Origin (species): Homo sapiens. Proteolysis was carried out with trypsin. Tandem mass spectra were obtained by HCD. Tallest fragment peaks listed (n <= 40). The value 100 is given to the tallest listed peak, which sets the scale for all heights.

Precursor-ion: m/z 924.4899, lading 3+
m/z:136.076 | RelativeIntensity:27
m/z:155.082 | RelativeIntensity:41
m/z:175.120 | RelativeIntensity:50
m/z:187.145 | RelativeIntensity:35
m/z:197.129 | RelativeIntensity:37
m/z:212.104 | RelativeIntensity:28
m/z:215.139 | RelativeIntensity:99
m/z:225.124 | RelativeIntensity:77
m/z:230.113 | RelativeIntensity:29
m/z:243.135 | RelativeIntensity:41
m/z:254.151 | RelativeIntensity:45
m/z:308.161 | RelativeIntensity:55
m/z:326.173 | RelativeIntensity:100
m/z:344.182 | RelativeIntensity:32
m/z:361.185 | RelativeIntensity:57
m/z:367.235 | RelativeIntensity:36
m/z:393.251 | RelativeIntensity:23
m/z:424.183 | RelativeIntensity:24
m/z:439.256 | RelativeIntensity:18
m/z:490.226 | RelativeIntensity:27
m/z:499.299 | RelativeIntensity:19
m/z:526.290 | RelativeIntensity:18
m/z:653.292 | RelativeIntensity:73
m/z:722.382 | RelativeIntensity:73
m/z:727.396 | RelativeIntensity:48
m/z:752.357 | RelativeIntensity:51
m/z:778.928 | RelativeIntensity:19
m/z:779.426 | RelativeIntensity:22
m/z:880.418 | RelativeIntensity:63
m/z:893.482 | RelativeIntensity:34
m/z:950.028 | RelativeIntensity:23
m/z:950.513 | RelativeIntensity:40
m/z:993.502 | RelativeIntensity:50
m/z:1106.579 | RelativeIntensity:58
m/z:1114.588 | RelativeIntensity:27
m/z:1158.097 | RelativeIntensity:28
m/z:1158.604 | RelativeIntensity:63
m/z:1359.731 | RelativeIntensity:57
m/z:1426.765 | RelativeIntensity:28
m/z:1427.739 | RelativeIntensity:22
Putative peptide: ELTLSSNQITQLPNTTFRPMPNLR
Estimated probability: 90%
Mods: none
Monoisotopic mass: 2770.4436 Da
From protein: Leucine-rich repeat transmembrane neuronal protein 1 (LRRTM1, Q86UE6)
Precursor neutral mass: 2770.448 Da
Order not fixed by the main ion series: E1-L2, S6-Q8, T10-Q11, P13-R18, P19-M20, P21-L23
Peak labels: 175.120 -> y1 | 212.104 -> internal-PN | 215.139 -> a2 | 225.124 -> b2-H2O | 230.113 -> internal-TQ | 243.135 -> b2 | 326.173 -> b3-H2O | 344.182 -> b3 | 439.256 -> b4-H2O | 499.299 -> y4 | 526.290 -> b5-H2O | 722.382 -> y12²⁺ | 727.396 -> y6 | 778.928 -> y13²⁺ | 779.426 -> y13²⁺ isotope | 893.482 -> y15²⁺ | 950.028 -> y16²⁺ | 1114.588 -> y19²⁺ | 1158.097 -> y20²⁺ | 1158.604 -> y20²⁺ isotope